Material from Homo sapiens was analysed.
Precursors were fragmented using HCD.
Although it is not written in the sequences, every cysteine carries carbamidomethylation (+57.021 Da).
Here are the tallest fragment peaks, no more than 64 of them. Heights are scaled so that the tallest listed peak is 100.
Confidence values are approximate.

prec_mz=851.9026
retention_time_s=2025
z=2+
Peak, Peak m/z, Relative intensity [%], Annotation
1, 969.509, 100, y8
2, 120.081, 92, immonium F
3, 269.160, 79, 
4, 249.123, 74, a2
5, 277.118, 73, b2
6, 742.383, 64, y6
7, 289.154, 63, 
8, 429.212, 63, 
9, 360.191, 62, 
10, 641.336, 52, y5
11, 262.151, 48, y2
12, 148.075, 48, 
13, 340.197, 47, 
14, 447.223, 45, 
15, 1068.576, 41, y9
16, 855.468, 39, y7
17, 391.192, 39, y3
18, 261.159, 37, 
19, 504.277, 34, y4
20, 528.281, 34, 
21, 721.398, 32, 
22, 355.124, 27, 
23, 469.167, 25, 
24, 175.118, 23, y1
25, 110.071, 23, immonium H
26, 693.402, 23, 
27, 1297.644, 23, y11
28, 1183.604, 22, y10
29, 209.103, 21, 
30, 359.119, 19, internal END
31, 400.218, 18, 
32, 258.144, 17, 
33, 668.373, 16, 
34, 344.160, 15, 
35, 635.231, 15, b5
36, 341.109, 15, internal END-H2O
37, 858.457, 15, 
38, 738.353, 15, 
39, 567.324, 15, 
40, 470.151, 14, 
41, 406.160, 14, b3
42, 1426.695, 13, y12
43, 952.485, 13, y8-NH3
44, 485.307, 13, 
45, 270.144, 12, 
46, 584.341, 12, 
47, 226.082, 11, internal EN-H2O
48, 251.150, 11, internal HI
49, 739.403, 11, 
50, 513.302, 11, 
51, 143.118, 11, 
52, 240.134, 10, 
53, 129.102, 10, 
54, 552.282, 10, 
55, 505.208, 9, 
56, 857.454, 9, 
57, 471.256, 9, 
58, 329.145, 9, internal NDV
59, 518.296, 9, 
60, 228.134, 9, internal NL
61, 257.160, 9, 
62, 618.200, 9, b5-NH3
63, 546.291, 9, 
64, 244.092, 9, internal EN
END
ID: FEENDVNLTHIESR (confident, 99%)
Modified residues: none; Chemical formula: C72H111N21O27; Theoretical neutral mass: 1701.7958 Da; Precursor error: -3.0 ppm; Intensity explained: 50%; Taxon: Homo sapiens; Residues whose order the peaks leave open: F1-E2